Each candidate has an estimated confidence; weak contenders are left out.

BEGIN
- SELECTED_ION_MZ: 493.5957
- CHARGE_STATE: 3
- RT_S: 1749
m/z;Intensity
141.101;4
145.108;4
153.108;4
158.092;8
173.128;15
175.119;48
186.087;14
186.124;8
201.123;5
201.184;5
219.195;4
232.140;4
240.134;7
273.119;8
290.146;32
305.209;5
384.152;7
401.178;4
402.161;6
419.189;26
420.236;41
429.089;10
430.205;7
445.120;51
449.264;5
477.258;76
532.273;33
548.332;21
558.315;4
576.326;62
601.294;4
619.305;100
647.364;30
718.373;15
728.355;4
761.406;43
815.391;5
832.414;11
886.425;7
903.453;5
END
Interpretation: [iTRAQ8plex]-DGVANVSIEDR
Estimated confidence: very high, 99%
Also possible: none found
Precursor mass error: -1.8 ppm | Bond coverage: 10 of 10 | Precursor neutral mass: 1477.765 Da | Order taken from the database: none
Labelled peaks:
- y1, 175.12
- y2, 290.15
- y3, 419.19
- y4, 532.27
- y5, 619.31
- y6, 718.37
- y7, 832.41
- y8, 903.45
- b1, 420.24
- b2, 477.26
- b3, 576.33
- b4, 647.36
- b5, 761.41
- y1-NH3, 158.09
- y2-NH3, 273.12
- y3-H2O, 401.18
- y3-NH3, 402.16
- y5-H2O, 601.29
- y7-NH3, 815.39
- y8-NH3, 886.43
- b3-H2O, 558.32
- a2, 449.26
- a3, 548.33
- int SI-CO, 173.13
- int AN, 186.09
- int SI, 201.12
- whole tag, 305.21

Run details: The analysed material came from Rattus rattus. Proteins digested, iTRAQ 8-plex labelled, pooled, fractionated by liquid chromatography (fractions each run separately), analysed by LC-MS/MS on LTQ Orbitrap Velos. Sample details: material: INS-1E insulinoma cells; strain: INS-1E. The digesting enzyme was trypsin. Fragmentation was carried out by HCD, with LTQ Orbitrap Velos as the instrument.